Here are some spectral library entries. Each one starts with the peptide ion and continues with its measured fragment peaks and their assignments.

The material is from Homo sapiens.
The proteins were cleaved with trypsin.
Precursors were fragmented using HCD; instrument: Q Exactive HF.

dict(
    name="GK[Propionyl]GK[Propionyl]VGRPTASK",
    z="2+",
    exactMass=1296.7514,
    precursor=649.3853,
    mzs=np.array([117.398, 129.103, 130.087, 140.108, 147.113, 175.120, 197.129, 213.124, 216.136, 225.124, 234.146, 242.151, 270.146, 272.163, 299.173, 303.241, 305.184, 316.198, 331.236, 341.220, 407.766, 415.271, 426.273, 483.294, 500.307, 503.284, 513.805, 528.815, 554.360, 569.835, 576.332, 582.361, 588.316, 620.877, 621.371, 631.868, 640.380, 641.375, 659.392, 687.387, 698.399, 699.391, 716.407, 771.452, 795.486, 796.501, 797.469, 798.453, 815.476, 910.521, 928.533, 993.596, 999.601, 1026.596, 1036.638, 1038.615, 1039.610, 1056.621, 1064.627, 1123.672, 1151.651, 1152.674, 1169.652, 1170.670]),
    intensities=np.array([2, 16, 7, 100, 13, 5, 3, 2, 4, 10, 16, 40, 4, 2, 10, 4, 6, 11, 3, 6, 3, 4, 2, 13, 3, 15, 5, 20, 3, 2, 3, 5, 4, 10, 6, 17, 7, 2, 3, 3, 4, 3, 44, 2, 18, 7, 4, 3, 37, 2, 5, 4, 11, 10, 5, 5, 5, 72, 10, 2, 7, 3, 6, 3]),
    ann=["", "y1-H2O", "y1-NH3", "", "y1", "", "", "", "y2-H2O", "b2-NH3", "y2", "b2", "internal-PTA", "", "b3", "", "y3", "", "", "internal-GK[Propionyl]V", "", "", "internal-K[Propionyl]GK[Propionyl]", "b4", "y9²⁺", "y5", "", "y10²⁺", "", "", "b11²⁺", "b5", "", "y11²⁺", "b6-H2O", "", "prec-H2O²⁺", "y6-H2O", "y6", "", "y7-H2O", "", "y7", "", "b7", "", "y8-H2O", "y8-NH3", "y8", "", "", "b9", "y9", "", "a10", "y10-H2O", "y10-H2O M+1", "y10", "b10", "", "b11", "", "", ""]
)
How sure: 90%

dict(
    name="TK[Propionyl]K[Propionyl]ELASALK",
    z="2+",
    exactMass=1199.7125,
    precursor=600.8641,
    mzs=np.array([84.082, 86.097, 101.725, 119.082, 120.081, 129.103, 130.086, 130.097, 140.095, 140.107, 143.118, 147.113, 157.134, 171.113, 175.120, 185.128, 201.124, 202.154, 213.123, 224.176, 242.150, 251.139, 260.196, 267.728, 268.165, 272.171, 280.167, 286.177, 296.161, 303.203, 303.240, 308.121, 314.173, 331.234, 369.248, 397.243, 418.266, 427.254, 428.265, 441.272, 452.284, 454.230, 458.285, 470.300, 472.243, 489.303, 498.295, 514.804, 515.307, 550.341, 567.324, 585.321, 591.855, 638.354, 656.353, 713.419, 731.431, 733.426, 769.449, 783.463, 864.522, 881.528, 915.552, 1099.662]),
    intensities=np.array([42, 19, 3, 3, 12, 10, 7, 4, 3, 100, 6, 14, 6, 6, 3, 3, 2, 2, 4, 3, 4, 10, 9, 2, 3, 3, 2, 32, 2, 4, 10, 3, 5, 4, 2, 3, 11, 4, 2, 14, 4, 2, 3, 12, 3, 13, 6, 9, 10, 22, 3, 2, 7, 3, 2, 4, 30, 2, 3, 3, 2, 7, 73, 3]),
    ann=["imm(K-NH3)", "imm(L/I)", "", "", "", "y1-H2O", "y1-NH3", "", "", "", "", "y1", "internal-LA-CO", "", "", "internal-LA", "", "", "", "", "", "", "y2", "", "b2-H2O", "", "", "b2", "internal-K[Propionyl]E-H2O", "", "", "", "internal-K[Propionyl]E", "y3", "internal-K[Propionyl]K[Propionyl]", "", "y4", "internal-K[Propionyl]EL", "", "", "b3-H2O", "", "y8²⁺", "b3", "", "y5", "internal-K[Propionyl]K[Propionyl]E", "", "", "y9²⁺", "", "", "prec-H2O²⁺", "", "", "y7-H2O", "y7", "", "", "b6", "", "", "y8", ""]
)
How sure: 90%

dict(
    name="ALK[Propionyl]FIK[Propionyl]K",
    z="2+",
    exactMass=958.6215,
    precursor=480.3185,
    mzs=np.array([70.066, 72.082, 74.061, 84.082, 86.097, 104.054, 110.072, 113.072, 120.082, 128.108, 129.103, 130.087, 130.098, 136.076, 140.108, 140.117, 143.118, 147.113, 156.103, 157.134, 175.120, 185.129, 202.157, 213.124, 233.166, 260.636, 274.188, 278.188, 281.187, 298.214, 301.130, 303.245, 304.203, 313.225, 322.189, 326.210, 331.188, 331.235, 332.198, 369.251, 373.192, 388.259, 403.232, 417.287, 444.320, 444.800, 445.279, 455.251, 455.759, 462.309, 472.326, 473.275, 516.316, 547.320, 587.391, 591.389, 609.390, 610.383, 617.363, 629.406, 641.349, 772.452, 775.509, 909.507]),
    intensities=np.array([7, 40, 2, 44, 67, 2, 8, 3, 6, 15, 10, 11, 2, 2, 100, 2, 2, 15, 5, 87, 9, 17, 4, 2, 2, 2, 4, 2, 2, 13, 2, 6, 9, 5, 3, 4, 2, 49, 9, 23, 3, 19, 3, 2, 24, 7, 23, 4, 2, 5, 3, 2, 4, 3, 3, 44, 7, 2, 3, 5, 7, 6, 42, 3]),
    ann=["", "", "", "imm(K-NH3)", "imm(L/I)", "", "", "", "imm(F)", "", "y1-H2O", "y1-NH3", "", "", "", "", "", "y1", "", "a2", "", "b2", "", "", "", "", "", "", "", "internal-LK[Propionyl]", "", "", "internal-K[Propionyl]F-CO", "y2-H2O", "", "", "", "y2", "internal-K[Propionyl]F", "b3", "", "y5²⁺", "", "", "y3", "y6²⁺", "internal-LK[Propionyl]F", "", "", "", "", "", "b4", "", "", "y4", "", "", "", "b5", "", "", "y5", ""]
)
How sure: 90%

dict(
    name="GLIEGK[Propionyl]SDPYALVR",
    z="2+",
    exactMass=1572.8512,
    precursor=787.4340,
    mzs=np.array([110.072, 120.081, 129.102, 130.087, 136.076, 140.107, 143.118, 147.113, 157.134, 158.094, 171.113, 175.119, 199.108, 199.182, 205.098, 215.139, 227.103, 239.177, 240.135, 242.150, 243.133, 256.167, 272.162, 274.187, 282.182, 284.125, 284.196, 299.209, 300.157, 303.238, 329.185, 347.193, 353.182, 371.193, 387.274, 413.239, 458.312, 466.301, 510.259, 603.299, 611.309, 611.806, 623.342, 701.382, 704.343, 718.426, 752.386, 779.896, 833.448, 880.443, 920.486, 995.503, 1104.600, 1106.586, 1124.533, 1125.550, 1161.625, 1215.621, 1221.600, 1222.599, 1272.658, 1290.676, 1292.663, 1403.748]),
    intensities=np.array([9, 73, 18, 6, 18, 83, 15, 8, 8, 4, 14, 33, 9, 6, 10, 8, 11, 4, 4, 8, 11, 4, 4, 9, 5, 4, 19, 4, 6, 6, 4, 5, 9, 7, 11, 5, 6, 4, 5, 4, 14, 17, 4, 4, 4, 100, 5, 4, 17, 5, 41, 13, 10, 4, 8, 9, 42, 5, 8, 15, 7, 27, 6, 4]),
    ann=["", "", "", "", "imm(Y)", "", "a2", "", "", "y1-NH3", "b2", "y1", "", "", "", "internal-IE-CO", "", "", "", "internal-GK[Propionyl]", "internal-IE", "", "internal-K[Propionyl]S", "y2", "", "", "b3", "", "internal-IEG", "", "", "", "internal-EGK[Propionyl]-H2O", "internal-EGK[Propionyl]", "y3", "b4", "y4", "", "", "", "", "", "", "", "", "y6", "", "", "y7", "", "y8", "", "y9", "", "", "", "y10", "", "", "", "y11-H2O", "y11", "", "y12"]
)
How sure: 90%

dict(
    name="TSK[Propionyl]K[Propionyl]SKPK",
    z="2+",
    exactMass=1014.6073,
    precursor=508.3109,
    mzs=np.array([74.061, 84.082, 110.072, 112.088, 116.071, 120.081, 126.092, 129.103, 130.087, 130.097, 136.076, 140.107, 143.082, 147.114, 157.134, 161.092, 175.119, 189.088, 191.082, 199.145, 226.156, 244.166, 251.103, 255.146, 262.120, 272.165, 303.236, 355.199, 369.252, 372.265, 373.209, 379.205, 390.234, 400.259, 414.272, 423.729, 432.240, 432.741, 441.241, 448.781, 456.284, 457.788, 459.294, 466.270, 471.259, 477.293, 486.789, 490.306, 491.772, 498.288, 498.780, 499.309, 499.803, 557.335, 627.356, 643.417, 672.301, 673.294, 736.295, 815.440, 827.537, 828.530, 913.504, 914.566]),
    intensities=np.array([22, 80, 7, 8, 7, 8, 11, 55, 7, 30, 18, 92, 11, 18, 23, 29, 38, 24, 10, 15, 26, 100, 53, 15, 7, 17, 26, 16, 10, 14, 10, 7, 8, 12, 53, 13, 9, 10, 25, 9, 10, 56, 32, 9, 7, 18, 8, 8, 13, 16, 15, 29, 8, 10, 8, 51, 14, 8, 20, 12, 40, 11, 7, 13]),
    ann=["a1", "imm(K-NH3)", "", "", "", "", "", "y1-H2O", "y1-NH3", "", "", "", "", "y1", "", "a2", "", "b2", "", "", "y2-H2O", "y2", "", "", "", "", "", "b3-H2O", "", "y3", "b3", "", "", "internal-K[Propionyl]SK", "y6²⁺", "", "", "", "", "y7-H2O²⁺", "internal-SK[Propionyl]K[Propionyl]", "y7²⁺", "y4", "", "", "", "", "", "", "", "", "prec-H2O²⁺", "prec-NH3²⁺", "b4", "", "y5", "", "", "", "", "y6", "", "", "y7"]
)
How sure: 90%